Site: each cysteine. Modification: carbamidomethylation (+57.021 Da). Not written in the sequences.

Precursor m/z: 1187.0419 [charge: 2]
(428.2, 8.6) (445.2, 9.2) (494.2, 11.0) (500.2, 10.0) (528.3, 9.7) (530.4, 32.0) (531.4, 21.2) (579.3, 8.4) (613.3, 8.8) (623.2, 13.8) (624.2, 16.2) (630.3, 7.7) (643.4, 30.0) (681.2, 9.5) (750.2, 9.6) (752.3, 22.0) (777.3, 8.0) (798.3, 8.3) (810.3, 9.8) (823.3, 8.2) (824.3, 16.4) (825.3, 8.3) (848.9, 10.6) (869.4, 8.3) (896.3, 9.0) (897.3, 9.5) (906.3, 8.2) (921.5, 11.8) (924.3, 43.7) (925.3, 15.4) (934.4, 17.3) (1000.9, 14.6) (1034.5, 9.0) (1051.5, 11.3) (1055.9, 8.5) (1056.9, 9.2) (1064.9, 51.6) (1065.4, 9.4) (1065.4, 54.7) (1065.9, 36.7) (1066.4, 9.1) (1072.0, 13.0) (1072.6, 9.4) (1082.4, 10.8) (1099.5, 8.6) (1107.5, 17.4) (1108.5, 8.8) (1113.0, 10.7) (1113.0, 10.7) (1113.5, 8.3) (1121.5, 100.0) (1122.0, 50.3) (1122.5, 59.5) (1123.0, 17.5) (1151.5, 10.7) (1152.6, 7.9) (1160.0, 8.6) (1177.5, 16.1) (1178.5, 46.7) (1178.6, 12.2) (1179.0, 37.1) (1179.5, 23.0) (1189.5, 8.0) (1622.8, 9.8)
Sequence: ACFDEEATGTIQEDYLRELL
Posterior probability: 99%
Elemental formula: C102H157N25O38S
Calculated monoisotopic mass: 2372.0842 Da
Share of listed intensity explained: 38%
Order not fixed by the main ion series: C2-D4, G9-T10, I11-E13, D14-Y15, R17-E18
Annotation:
(428.2, 8.6)[unknown] (445.2, 9.2)[unknown] (494.2, 11.0)[b4] (500.2, 10.0)[unknown] (528.3, 9.7)[unknown] (530.4, 32.0)[y4] (531.4, 21.2)[unknown] (579.3, 8.4)[unknown] (613.3, 8.8)[unknown] (623.2, 13.8)[b5] (624.2, 16.2)[unknown] (630.3, 7.7)[unknown] (643.4, 30.0)[y5] (681.2, 9.5)[unknown] (750.2, 9.6)[unknown] (752.3, 22.0)[b6] (777.3, 8.0)[unknown] (798.3, 8.3)[unknown] (810.3, 9.8)[unknown] (823.3, 8.2)[b7] (824.3, 16.4)[unknown] (825.3, 8.3)[unknown] (848.9, 10.6)[unknown] (869.4, 8.3)[unknown] (896.3, 9.0)[a8] (897.3, 9.5)[unknown] (906.3, 8.2)[b8-H2O] (921.5, 11.8)[y7] (924.3, 43.7)[b8] (925.3, 15.4)[b8 iso1] (934.4, 17.3)[unknown] (1000.9, 14.6)[unknown] (1034.5, 9.0)[unknown] (1051.5, 11.3)[unknown] (1055.9, 8.5)[unknown] (1056.9, 9.2)[unknown] (1064.9, 51.6)[unknown] (1065.4, 9.4)[unknown] (1065.4, 54.7)[b18++] (1065.9, 36.7)[unknown] (1066.4, 9.1)[unknown] (1072.0, 13.0)[unknown] (1072.6, 9.4)[unknown] (1082.4, 10.8)[b10] (1099.5, 8.6)[unknown] (1107.5, 17.4)[unknown] (1108.5, 8.8)[unknown] (1113.0, 10.7)[unknown] (1113.0, 10.7)[unknown] (1113.5, 8.3)[unknown] (1121.5, 100.0)[b19++] (1122.0, 50.3)[unknown] (1122.5, 59.5)[unknown] (1123.0, 17.5)[unknown] (1151.5, 10.7)[y19++] (1152.6, 7.9)[unknown] (1160.0, 8.6)[unknown] (1177.5, 16.1)[b11-H2O] (1178.5, 46.7)[unknown] (1178.6, 12.2)[unknown] (1179.0, 37.1)[precursor-NH3++] (1179.5, 23.0)[unknown] (1189.5, 8.0)[unknown] (1622.8, 9.8)[unknown]

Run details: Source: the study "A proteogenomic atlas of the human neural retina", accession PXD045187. The sample material stems from Homo sapiens. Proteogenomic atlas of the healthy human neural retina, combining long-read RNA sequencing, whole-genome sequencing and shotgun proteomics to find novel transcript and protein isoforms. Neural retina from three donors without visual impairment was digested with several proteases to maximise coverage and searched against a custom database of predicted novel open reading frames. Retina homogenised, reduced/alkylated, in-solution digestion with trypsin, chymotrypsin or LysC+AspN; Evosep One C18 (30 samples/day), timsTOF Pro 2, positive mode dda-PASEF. The digest was prepared with chymotrypsin. Source instrument: timsTOF Pro 2. Low-resolution MS/MS; allow 0.5 m/z on fragment masses.